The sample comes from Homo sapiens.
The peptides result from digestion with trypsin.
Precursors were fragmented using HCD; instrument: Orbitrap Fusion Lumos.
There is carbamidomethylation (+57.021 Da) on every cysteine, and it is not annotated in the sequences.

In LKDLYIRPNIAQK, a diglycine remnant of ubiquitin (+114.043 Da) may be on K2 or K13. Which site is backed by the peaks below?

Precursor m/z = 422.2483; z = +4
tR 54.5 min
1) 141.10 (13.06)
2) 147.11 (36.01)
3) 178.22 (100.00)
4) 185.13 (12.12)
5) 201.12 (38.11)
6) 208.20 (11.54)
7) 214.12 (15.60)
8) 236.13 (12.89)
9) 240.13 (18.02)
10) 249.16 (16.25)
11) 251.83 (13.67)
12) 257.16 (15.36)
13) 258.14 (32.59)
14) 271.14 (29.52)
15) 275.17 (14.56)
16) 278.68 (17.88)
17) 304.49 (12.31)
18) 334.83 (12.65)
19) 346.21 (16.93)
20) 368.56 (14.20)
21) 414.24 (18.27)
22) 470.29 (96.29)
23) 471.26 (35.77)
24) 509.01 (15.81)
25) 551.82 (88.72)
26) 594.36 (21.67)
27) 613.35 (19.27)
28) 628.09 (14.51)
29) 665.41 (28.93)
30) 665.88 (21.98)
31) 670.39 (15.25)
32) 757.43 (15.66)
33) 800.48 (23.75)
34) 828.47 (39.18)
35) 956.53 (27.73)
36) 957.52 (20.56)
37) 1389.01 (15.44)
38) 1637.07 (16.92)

Site = K2; peptide = LK(+114.04)DLYIRPNIAQK. A modification at K2 accounts for y1 at 147.11, b3 at 471.26 and y9(2+) at 551.82, whereas one at K13 does not.

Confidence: high
Identified fragments: y1 147.11, b3(2+) 236.13, y2-H2O 257.16, y2-NH3 258.14, y2 275.17, y3 346.21, y8(2+) 470.29, b3 471.26, y9(2+) 551.82, y11(2+) 665.88, y6 670.39